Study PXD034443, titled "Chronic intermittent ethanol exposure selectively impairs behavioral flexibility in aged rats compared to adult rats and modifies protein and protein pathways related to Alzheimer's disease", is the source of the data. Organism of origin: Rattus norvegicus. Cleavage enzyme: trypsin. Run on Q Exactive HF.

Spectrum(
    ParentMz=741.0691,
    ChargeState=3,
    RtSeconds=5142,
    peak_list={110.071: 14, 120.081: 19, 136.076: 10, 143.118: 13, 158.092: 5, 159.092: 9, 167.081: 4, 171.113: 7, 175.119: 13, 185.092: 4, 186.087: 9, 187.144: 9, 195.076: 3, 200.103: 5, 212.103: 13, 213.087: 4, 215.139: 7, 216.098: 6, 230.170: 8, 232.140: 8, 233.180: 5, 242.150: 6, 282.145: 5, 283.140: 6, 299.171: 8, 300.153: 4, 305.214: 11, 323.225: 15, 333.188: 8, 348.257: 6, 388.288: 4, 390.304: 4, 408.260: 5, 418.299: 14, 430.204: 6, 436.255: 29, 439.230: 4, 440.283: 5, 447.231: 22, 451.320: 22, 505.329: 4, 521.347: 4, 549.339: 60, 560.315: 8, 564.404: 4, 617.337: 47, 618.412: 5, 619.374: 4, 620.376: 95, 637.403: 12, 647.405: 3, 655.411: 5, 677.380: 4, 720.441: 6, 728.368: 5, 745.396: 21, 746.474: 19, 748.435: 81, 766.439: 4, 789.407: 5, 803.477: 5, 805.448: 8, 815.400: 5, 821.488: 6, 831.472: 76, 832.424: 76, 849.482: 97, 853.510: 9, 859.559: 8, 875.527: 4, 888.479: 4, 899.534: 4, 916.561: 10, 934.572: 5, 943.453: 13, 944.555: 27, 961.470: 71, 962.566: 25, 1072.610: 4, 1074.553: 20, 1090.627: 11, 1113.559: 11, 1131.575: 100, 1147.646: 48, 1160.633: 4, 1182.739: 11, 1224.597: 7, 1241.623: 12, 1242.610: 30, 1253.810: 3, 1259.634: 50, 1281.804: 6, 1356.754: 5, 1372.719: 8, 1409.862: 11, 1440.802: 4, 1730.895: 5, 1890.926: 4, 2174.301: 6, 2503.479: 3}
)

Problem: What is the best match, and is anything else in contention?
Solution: [TMTpro]-MLAQTLQGLESQGINTGR
Assignment confidence: secure, 99%
Also possible: nothing close

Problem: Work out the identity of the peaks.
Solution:
internal GL-CO 143.12
y1-NH3 158.09
internal GL 171.11
y1 175.12
internal QG 186.09
internal TL-CO 187.14
internal AQ 200.10
internal TL 215.14
internal SQ 216.10
y2 232.14
internal LQ 242.15
internal GLE-H2O 282.15
internal LQG 299.17
internal GLE 300.15
whole tag 305.21
y3 333.19
a1 408.26
y4-NH3 430.20
b1 436.26
y4 447.23
a2 521.35
b2 549.34
y5 560.32
y6 617.34
b3 620.38
a4 720.44
y7-NH3 728.37
y7 745.40
b4 748.44
y8-NH3 815.40
a5 821.49
b5-H2O 831.47
y8 832.42
b5 849.48
a6 934.57
y9-H2O 943.45
b6-H2O 944.56
y9 961.47
b6 962.57
b7-H2O 1072.61
y10 1074.55
b7 1090.63
y11-H2O 1113.56
y11 1131.58
b8 1147.65
y12-H2O 1241.62
y12-NH3 1242.61
y12 1259.63
y13 1372.72